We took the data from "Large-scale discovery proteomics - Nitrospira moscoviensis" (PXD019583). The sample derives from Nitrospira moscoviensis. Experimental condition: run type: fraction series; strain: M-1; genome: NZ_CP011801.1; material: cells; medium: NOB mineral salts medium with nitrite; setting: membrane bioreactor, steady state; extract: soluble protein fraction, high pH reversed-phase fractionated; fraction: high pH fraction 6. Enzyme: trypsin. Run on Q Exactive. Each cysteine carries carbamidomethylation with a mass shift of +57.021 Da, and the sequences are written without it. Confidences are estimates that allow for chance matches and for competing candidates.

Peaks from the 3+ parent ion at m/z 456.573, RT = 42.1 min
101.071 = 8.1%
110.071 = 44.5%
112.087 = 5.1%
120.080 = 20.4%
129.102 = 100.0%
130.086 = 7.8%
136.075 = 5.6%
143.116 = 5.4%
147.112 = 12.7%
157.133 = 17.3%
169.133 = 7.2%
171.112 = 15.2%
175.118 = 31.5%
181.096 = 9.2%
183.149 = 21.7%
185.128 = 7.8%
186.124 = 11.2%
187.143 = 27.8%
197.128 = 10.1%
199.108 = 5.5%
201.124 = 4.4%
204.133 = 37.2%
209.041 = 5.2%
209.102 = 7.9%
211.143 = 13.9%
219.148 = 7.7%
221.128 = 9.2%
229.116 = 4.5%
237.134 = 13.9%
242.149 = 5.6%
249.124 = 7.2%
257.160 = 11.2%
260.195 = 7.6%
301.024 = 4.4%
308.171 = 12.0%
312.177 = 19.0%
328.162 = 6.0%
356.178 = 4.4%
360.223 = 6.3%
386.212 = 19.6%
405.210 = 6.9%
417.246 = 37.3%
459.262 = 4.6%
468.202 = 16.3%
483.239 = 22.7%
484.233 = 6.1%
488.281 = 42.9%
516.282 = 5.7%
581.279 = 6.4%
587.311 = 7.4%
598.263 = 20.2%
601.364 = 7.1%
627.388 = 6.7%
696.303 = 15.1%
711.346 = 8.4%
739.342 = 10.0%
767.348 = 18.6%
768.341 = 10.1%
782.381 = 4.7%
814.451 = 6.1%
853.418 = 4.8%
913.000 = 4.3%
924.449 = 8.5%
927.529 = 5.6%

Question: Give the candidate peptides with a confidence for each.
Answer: VHACLDALAGGVGK
Estimated probability: 99%

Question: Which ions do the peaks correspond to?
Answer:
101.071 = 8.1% none
110.071 = 44.5% imm H
112.087 = 5.1% none
120.080 = 20.4% none
129.102 = 100.0% y1-H2O
130.086 = 7.8% y1-NH3
136.075 = 5.6% none
143.116 = 5.4% none
147.112 = 12.7% y1
157.133 = 17.3% none
169.133 = 7.2% none
171.112 = 15.2% none
175.118 = 31.5% none
181.096 = 9.2% none
183.149 = 21.7% none
185.128 = 7.8% none
186.124 = 11.2% y2-H2O
187.143 = 27.8% none
197.128 = 10.1% none
199.108 = 5.5% none
201.124 = 4.4% none
204.133 = 37.2% y2
209.041 = 5.2% none
209.102 = 7.9% none
211.143 = 13.9% none
219.148 = 7.7% none
221.128 = 9.2% none
229.116 = 4.5% none
237.134 = 13.9% b2
242.149 = 5.6% int(LAG)
249.124 = 7.2% none
257.160 = 11.2% none
260.195 = 7.6% none
301.024 = 4.4% none
308.171 = 12.0% b3
312.177 = 19.0% none
328.162 = 6.0% none
356.178 = 4.4% none
360.223 = 6.3% y4
386.212 = 19.6% none
405.210 = 6.9% none
417.246 = 37.3% y5
459.262 = 4.6% none
468.202 = 16.3% b4
483.239 = 22.7% none
484.233 = 6.1% none
488.281 = 42.9% y6
516.282 = 5.7% none
581.279 = 6.4% b5
587.311 = 7.4% none
598.263 = 20.2% none
601.364 = 7.1% y7
627.388 = 6.7% none
696.303 = 15.1% none
711.346 = 8.4% none
739.342 = 10.0% none
767.348 = 18.6% b7
768.341 = 10.1% none
782.381 = 4.7% none
814.451 = 6.1% none
853.418 = 4.8% none
913.000 = 4.3% none
924.449 = 8.5% none
927.529 = 5.6% none

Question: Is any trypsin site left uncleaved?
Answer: The peptide contains none.